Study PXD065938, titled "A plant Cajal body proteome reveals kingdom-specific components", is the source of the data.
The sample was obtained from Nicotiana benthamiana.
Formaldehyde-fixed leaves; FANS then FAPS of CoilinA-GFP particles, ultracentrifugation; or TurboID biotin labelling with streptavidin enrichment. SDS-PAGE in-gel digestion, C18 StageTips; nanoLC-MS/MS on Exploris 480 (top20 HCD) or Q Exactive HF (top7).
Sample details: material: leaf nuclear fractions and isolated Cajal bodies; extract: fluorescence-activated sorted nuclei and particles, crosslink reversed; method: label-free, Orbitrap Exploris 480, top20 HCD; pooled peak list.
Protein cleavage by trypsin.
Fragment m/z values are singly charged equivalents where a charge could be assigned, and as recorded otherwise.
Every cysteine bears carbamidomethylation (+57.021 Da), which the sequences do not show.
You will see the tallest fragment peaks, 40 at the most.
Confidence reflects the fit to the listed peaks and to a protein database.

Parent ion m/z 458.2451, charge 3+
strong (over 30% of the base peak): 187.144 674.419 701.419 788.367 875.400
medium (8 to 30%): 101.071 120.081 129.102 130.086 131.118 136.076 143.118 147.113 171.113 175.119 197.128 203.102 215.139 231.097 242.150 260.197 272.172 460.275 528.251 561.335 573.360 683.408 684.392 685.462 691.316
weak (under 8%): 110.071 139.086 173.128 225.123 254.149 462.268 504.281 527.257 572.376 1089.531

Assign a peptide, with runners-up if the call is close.
GLITLSPYHSER
ID confidence: 0.99

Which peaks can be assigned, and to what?
y1 +R at 175.119, y4 +HSE at 528.251, y5 +Y at 691.316, y6 +P at 788.367, y7 +S at 875.400, y9 +TL at 1089.531, b2 +GL at 171.113, a2 at 143.118, H immonium at 110.071, Y immonium at 136.076

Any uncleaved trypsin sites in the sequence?
None present.

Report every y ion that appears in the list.
y1, y4, y5, y6, y7 and y9.

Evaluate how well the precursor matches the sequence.
That is an error of -0.9 ppm, since the calculated m/z is 458.2455.

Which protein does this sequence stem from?
26S proteasome non-ATPase regulatory subunit 2 homolog (LOC104213961, A0A1U7VA32, Nicotiana sylvestris), residues 762 to 773; the same sequence is also encoded elsewhere (other genes: 2).